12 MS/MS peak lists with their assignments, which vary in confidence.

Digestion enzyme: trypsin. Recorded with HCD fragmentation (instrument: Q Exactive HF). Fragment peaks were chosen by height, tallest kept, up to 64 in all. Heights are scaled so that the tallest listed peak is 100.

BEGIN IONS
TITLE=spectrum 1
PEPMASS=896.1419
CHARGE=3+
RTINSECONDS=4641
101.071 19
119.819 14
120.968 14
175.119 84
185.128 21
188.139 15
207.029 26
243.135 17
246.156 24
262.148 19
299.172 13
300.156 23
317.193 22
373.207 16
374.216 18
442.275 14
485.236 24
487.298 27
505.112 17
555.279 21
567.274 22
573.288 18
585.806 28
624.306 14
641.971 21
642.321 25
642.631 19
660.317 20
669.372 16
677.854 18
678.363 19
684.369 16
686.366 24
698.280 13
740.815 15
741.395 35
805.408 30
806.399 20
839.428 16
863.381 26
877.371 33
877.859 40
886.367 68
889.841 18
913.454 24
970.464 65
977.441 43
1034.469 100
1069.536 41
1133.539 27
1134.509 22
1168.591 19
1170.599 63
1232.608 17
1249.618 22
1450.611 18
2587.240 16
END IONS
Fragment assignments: 1034.47 = y11 | 175.12 = y1 | 970.46 = y11-CH4SO | 1170.60 = b12 | 977.44 = y10 | 1069.54 = y12-CH4SO | 741.40 = y8-CH4SO | 805.41 = y8 | 1133.54 = y12 | 487.30 = y5 | 686.37 = b7 | 913.45 = y10-CH4SO | 246.16 = y2 | 300.16 = internal EIG | 567.27 = y12(2+) | 317.19 = y3 | 555.28 = b6-H2O | 101.07 = imm. Q | 573.29 = b6 | 374.22 = y4 | 1232.61 = y13 | 373.21 = b4 | 299.17 = internal IGQ
Top candidate: TGTLAEIGQLADLAVVVGGDGNM[Oxidation]LGAAR as its M+1 isotope
ID confidence: 90%

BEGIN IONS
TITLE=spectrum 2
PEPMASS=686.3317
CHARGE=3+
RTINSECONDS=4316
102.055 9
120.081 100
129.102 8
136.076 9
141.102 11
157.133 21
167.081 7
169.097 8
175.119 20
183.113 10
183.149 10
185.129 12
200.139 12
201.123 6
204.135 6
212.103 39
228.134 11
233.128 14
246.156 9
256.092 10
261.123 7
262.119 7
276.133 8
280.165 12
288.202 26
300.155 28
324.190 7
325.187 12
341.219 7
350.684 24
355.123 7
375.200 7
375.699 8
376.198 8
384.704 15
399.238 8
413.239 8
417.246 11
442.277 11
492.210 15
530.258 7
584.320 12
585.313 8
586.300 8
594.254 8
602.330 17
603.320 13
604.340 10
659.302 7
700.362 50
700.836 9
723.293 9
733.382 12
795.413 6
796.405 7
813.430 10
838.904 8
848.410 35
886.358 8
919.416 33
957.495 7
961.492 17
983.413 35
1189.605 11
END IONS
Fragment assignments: 120.08 = imm. F | 983.41 = y8 | 919.42 = y8-CH4SO | 602.33 = b5 | 492.21 = y8(2+) | 584.32 = b5-H2O | 325.19 = internal PNL | 200.14 = a2 | 228.13 = b2 | 813.43 = b7 | 136.08 = imm. Y | 723.29 = y6 | 102.06 = imm. E | 129.10 = y1-H2O | 886.36 = y7 | 594.25 = y5 | 659.30 = y6-CH4SO | 796.41 = b7-NH3 | 530.26 = y5-CH4SO | 375.20 = internal IFN | 341.22 = b3 | 324.19 = b3-NH3 | 795.41 = b7-H2O | 204.14 = y2
Top candidate: QVIFNPNLFPYENM[Oxidation]EGK as its M+1 isotope
ID confidence: 98%

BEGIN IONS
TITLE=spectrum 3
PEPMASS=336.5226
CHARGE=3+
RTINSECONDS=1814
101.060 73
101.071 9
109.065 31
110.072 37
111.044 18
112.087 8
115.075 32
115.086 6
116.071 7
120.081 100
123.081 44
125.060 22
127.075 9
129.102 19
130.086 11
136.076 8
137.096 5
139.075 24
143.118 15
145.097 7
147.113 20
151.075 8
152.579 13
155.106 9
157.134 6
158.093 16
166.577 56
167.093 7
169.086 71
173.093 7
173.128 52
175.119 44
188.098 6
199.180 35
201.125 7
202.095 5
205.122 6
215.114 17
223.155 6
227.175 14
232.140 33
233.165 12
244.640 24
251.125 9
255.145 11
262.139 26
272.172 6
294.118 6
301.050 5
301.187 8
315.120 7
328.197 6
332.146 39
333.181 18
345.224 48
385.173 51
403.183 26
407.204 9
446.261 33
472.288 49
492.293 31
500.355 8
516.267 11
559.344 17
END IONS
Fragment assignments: 120.08 = imm. F | 166.58 = b2(2+) | 385.17 = b3-H2O | 345.22 = y3 | 175.12 = y1 | 332.15 = b2 | 110.07 = imm. H | 232.14 = y2 | 492.29 = y4 | 403.18 = b3 | 215.11 = y2-NH3 | 158.09 = y1-NH3 | 516.27 = b4 | 112.09 = imm. R-NH3 | 328.20 = y3-NH3 | 202.10 = b3(2+)
Top candidate: HH[Carbamidomethyl]ALFLGR
ID confidence: 45%
Close rivals: H[Carbamidomethyl]HALFLGR (prob. 30%)
The peaks do not settle the modification site.

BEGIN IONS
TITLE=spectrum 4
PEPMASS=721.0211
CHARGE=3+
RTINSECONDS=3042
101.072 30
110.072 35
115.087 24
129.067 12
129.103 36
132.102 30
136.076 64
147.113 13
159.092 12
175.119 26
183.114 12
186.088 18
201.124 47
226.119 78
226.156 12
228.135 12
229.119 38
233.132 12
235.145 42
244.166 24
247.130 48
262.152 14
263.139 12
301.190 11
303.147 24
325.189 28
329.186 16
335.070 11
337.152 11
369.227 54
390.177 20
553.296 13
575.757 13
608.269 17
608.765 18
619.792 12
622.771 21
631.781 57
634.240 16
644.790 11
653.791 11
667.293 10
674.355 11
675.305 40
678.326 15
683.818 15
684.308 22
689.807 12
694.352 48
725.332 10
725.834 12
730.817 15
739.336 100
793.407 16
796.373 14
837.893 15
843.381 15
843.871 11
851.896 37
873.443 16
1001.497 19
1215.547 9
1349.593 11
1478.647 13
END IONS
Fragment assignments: 739.34 = b13(2+) | 136.08 = imm. Y | 247.13 = y2 | 235.15 = a2 | 675.31 = b12(2+) | 229.12 = y2-H2O | 851.90 = b15(2+) | 110.07 = imm. H | 101.07 = imm. Q | 132.10 = y1 | 325.19 = internal PQV | 843.38 = b15-NH3(2+) | 730.82 = b13-NH3(2+) | 553.30 = internal PQVLD | 575.76 = b10(2+) | 263.14 = b2 | 1349.59 = b12
Top candidate: VYAGNEH[Carbamidomethyl]NHAAQQPQVLDI
ID confidence: 20%
Close rivals: VYAGNEHNH[Carbamidomethyl]AAQQPQVLDI (prob. 20%)
The peaks do not settle the modification site.

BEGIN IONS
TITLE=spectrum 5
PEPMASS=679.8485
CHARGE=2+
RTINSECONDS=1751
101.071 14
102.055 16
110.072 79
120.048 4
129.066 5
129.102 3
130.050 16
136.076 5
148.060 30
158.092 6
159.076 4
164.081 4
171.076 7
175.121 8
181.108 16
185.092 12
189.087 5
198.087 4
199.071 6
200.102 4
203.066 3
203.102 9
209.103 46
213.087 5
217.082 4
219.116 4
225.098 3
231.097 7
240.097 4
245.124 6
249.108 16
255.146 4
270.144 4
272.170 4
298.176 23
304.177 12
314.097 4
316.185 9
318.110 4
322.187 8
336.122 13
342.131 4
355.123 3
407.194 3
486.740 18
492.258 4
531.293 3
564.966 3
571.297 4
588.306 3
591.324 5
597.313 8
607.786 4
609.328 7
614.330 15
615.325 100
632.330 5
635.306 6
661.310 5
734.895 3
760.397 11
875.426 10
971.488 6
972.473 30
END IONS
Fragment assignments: 972.47 = y9 | 298.18 = b3-H2O | 486.74 = y9(2+) | 101.07 = imm. Q | 185.09 = b2-H2O | 760.40 = y7 | 875.43 = y8 | 203.10 = b2 | 316.19 = b3 | 175.12 = y1 | 158.09 = y1-NH3 | 272.17 = y2 | 255.15 = y2-NH3 | 531.29 = y5
Top candidate: TTLAPN[Deamidated]TQTASPR
ID confidence: 98%
Precursor mass error: -1.0 ppm

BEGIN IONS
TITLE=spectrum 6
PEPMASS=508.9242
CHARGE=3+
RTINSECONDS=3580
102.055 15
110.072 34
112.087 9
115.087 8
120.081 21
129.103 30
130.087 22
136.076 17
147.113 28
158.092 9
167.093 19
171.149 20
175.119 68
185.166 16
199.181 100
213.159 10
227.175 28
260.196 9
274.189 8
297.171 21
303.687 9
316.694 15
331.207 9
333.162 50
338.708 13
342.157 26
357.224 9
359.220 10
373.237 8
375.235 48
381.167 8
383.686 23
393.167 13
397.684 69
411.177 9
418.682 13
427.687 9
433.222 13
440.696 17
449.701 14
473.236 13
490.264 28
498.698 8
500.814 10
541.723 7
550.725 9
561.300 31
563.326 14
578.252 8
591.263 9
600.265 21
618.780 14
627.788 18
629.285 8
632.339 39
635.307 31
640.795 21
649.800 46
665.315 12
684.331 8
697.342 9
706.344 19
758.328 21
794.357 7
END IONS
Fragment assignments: 199.18 = a2 | 175.12 = y1 | 375.24 = y3 | 649.80 = y12(2+) | 632.34 = y6 | 561.30 = y5 | 227.18 = b2 | 490.26 = y4 | 600.27 = y11(2+) | 640.80 = y12-H2O(2+) | 706.34 = y13(2+) | 185.17 = internal IV-CO | 102.06 = imm. E | 473.24 = y4-NH3 | 665.32 = b6 | 213.16 = internal IV | 697.34 = y13-H2O(2+) | 550.73 = y10(2+) | 112.09 = imm. R-NH3 | 158.09 = y1-NH3 | 591.26 = y11-H2O(2+) | 357.22 = y3-H2O | 498.70 = y9-NH3(2+) | 274.19 = y2 | 794.36 = b7 | 541.72 = y10-H2O(2+)
Top candidate: IIVVSDEVAADTVR + a calcium ion in place of two protons (+37.947 Da) (site open)
ID confidence: 90%

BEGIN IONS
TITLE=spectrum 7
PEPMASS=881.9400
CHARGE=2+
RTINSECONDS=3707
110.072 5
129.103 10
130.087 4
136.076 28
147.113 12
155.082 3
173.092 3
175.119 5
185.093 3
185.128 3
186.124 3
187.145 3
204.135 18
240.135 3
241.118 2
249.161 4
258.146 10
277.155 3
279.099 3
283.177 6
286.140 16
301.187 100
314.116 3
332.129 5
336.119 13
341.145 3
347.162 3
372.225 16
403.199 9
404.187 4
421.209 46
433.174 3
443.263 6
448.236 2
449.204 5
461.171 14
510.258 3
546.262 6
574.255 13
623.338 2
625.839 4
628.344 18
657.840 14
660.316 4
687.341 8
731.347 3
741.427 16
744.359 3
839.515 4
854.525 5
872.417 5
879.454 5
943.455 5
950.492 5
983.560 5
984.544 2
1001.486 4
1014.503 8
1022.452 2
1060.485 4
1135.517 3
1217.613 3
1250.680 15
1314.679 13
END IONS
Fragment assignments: 301.19 = y3 | 421.21 = a4 | 136.08 = imm. Y | 628.34 = y7 | 204.14 = y2 | 372.23 = y4 | 286.14 = internal N[Deamidated]GL | 741.43 = y8 | 1250.68 = y13-CH4SO | 461.17 = internal PSM[Oxidation]E | 657.84 = y13(2+) | 574.26 = internal PSM[Oxidation]EI | 336.12 = b3 | 1314.68 = y13 | 147.11 = y1 | 129.10 = y1-H2O | 687.34 = internal PSM[Oxidation]EIL | 443.26 = y5 | 283.18 = y3-H2O | 546.26 = b5 | 983.56 = y10 | 449.20 = b4 | 332.13 = internal PSM[Oxidation] | 130.09 = y1-NH3 | 625.84 = y13-CH4SO(2+) | 185.09 = internal PS | 240.14 = internal AAP | 186.12 = y2-H2O | 314.12 = internal PSM[Oxidation]-H2O | 155.08 = internal PG | 1217.61 = y12 | 279.10 = b2 | 1022.45 = b9
Top candidate: YN[Deamidated]GLPSM[Oxidation]EILGQAAPGK
ID confidence: 98%
Precursor mass error: +2.7 ppm

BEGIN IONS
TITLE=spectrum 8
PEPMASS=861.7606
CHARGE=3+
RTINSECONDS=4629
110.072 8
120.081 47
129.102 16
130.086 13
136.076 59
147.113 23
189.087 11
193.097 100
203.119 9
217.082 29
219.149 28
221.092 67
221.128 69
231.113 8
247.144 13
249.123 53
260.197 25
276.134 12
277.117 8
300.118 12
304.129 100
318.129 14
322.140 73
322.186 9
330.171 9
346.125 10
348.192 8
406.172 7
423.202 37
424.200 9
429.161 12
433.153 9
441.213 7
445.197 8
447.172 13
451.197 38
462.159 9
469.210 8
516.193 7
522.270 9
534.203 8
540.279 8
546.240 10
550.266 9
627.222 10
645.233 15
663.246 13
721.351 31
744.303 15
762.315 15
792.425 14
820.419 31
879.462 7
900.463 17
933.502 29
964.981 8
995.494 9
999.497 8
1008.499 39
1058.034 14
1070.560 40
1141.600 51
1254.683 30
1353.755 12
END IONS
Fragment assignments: 193.10 = a2 | 304.13 = b3-H2O | 322.14 = b3 | 221.13 = internal TF-CO | 221.09 = b2 | 136.08 = imm. Y | 249.12 = internal TF | 1141.60 = y9 | 120.08 = imm. F | 1070.56 = y8 | 1008.50 = y17(2+) | 451.20 = b4-H2O | 820.42 = y6 | 721.35 = y5 | 1254.68 = y10 | 217.08 = internal SE | 933.50 = y7 | 219.15 = internal FV-CO | 260.20 = y2 | 147.11 = y1 | 900.46 = y15(2+) | 129.10 = y1-H2O | 318.13 = internal SET | 792.43 = y13(2+) | 1058.03 = y18(2+) | 447.17 = internal ETDT | 247.14 = internal FV | 130.09 = y1-NH3 | 1353.76 = y11 | 300.12 = internal SET-H2O | 189.09 = internal SE-CO | 346.13 = internal ETD | 462.16 = internal NW[Dioxidation]E | 550.27 = b5-H2O | 433.15 = internal SETD | 322.19 = internal IAH | 964.98 = y16(2+) | 348.19 = internal TFV | 110.07 = imm. H | 469.21 = b4 | 999.50 = y17-H2O(2+) | 231.11 = internal TF-H2O | 441.21 = a4
Top candidate: GYTFVSETDTEVIAHLVNW[Dioxidation]ELK
ID confidence: 85%
Precursor mass error: +2.3 ppm

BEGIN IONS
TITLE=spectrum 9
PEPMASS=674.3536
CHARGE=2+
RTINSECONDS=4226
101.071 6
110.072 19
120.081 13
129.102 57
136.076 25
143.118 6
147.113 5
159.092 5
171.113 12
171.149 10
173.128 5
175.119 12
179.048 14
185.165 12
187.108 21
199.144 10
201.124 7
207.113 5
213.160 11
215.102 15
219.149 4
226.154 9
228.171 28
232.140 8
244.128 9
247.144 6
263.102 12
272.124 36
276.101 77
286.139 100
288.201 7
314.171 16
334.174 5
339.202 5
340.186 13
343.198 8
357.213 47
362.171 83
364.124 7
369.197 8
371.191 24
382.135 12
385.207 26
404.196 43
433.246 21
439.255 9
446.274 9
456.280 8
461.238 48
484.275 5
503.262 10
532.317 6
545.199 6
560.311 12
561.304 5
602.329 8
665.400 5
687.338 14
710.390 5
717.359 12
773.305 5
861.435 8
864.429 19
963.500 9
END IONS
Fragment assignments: 286.14 = b3 | 362.17 = internal VFD | 276.10 = y2 | 461.24 = internal DVVF | 357.21 = a4 | 404.20 = y3 | 272.12 = internal GDV | 385.21 = b4 | 371.19 = internal GDVV | 864.43 = y7 | 314.17 = internal DVV | 179.05 = y1 | 120.08 = imm. F | 717.36 = y6 | 171.11 = b2 | 503.26 = y4 | 963.50 = y8 | 456.28 = a5 | 602.33 = y5 | 143.12 = a2 | 484.28 = b5
Top candidate: IGDVVFDVVKPC[Carbamidomethyl]
ID confidence: 99%
Precursor mass error: +1.6 ppm

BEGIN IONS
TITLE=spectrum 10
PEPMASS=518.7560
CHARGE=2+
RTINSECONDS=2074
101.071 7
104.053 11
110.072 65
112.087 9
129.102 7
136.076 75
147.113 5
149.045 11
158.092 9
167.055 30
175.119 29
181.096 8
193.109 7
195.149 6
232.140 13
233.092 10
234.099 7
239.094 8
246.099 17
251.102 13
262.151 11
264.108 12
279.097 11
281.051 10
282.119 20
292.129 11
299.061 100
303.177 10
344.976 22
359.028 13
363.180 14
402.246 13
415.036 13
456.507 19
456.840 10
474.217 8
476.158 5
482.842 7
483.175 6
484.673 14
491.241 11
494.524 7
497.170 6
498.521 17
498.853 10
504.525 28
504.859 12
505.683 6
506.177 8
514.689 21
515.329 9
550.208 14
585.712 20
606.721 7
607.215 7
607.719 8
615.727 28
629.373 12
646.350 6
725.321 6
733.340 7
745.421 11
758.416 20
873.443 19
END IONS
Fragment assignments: 136.08 = imm. Y | 175.12 = y1 | 758.42 = y6 | 873.44 = y7 | 251.10 = a2 | 402.25 = y3 | 629.37 = y5 | 279.10 = b2 | 303.18 = y2 | 158.09 = y1-NH3 | 112.09 = imm. R-NH3 | 515.33 = y4 | 101.07 = imm. Q
Top candidate: YDENLVQR
ID confidence: 99%
Precursor mass error: -1.0 ppm

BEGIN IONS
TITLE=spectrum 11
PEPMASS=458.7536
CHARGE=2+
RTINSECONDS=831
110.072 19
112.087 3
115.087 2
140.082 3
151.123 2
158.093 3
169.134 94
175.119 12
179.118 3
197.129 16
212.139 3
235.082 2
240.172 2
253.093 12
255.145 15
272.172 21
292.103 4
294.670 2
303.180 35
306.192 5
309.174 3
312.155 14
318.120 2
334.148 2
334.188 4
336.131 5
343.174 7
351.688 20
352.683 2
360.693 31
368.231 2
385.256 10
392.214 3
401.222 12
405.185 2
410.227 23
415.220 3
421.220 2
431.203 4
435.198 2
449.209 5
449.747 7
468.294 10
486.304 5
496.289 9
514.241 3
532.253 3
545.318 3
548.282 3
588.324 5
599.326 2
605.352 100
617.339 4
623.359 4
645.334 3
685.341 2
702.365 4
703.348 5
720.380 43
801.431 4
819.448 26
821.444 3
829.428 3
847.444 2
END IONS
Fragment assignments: 819.45 = y6 | 410.23 = y6(2+) | 272.17 = y2 | 255.15 = y2-NH3 | 401.22 = y6-H2O(2+) | 175.12 = y1 | 385.26 = y3 | 449.75 = precursor-H2O(2+) | 617.34 = a5 | 801.43 = y6-H2O | 158.09 = y1-NH3 | 645.33 = b5 | 532.25 = b4 | 112.09 = imm. R-NH3 | 548.28 = internal DRYL | 514.24 = b4-H2O | 368.23 = y3-NH3 | 435.20 = internal DRY
Top candidate: PDRYLPR
ID confidence: 40%
Close rivals: [Carbamidomethyl]-EIMTLPR (prob. 15%)

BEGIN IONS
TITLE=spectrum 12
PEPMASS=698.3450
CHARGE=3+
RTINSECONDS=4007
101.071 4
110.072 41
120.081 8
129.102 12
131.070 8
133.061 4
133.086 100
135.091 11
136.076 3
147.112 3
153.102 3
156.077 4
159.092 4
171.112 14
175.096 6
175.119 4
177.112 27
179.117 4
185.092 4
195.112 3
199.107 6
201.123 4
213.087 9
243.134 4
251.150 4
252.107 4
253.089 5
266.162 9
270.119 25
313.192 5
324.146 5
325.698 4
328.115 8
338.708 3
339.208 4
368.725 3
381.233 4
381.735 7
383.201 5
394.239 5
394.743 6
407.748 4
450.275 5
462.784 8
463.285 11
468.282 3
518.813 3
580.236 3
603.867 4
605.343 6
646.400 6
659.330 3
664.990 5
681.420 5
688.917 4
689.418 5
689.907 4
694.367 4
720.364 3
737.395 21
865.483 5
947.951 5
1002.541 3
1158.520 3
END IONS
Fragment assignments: 110.07 = imm. H | 270.12 = y2 | 737.40 = y7 | 171.11 = a2 | 120.08 = imm. F | 328.12 = internal PDD | 199.11 = b2 | 947.95 = y16(2+) | 383.20 = y3 | 253.09 = y2-NH3 | 865.48 = y8 | 159.09 = imm. W | 252.11 = y2-H2O | 133.06 = y1 | 468.28 = internal PASVL | 720.36 = y7-NH3 | 1002.54 = y9 | 659.33 = y11(2+)
Top candidate: TPDDSFLEWHKPASVLHN
ID confidence: 90%
Precursor mass error: +5.6 ppm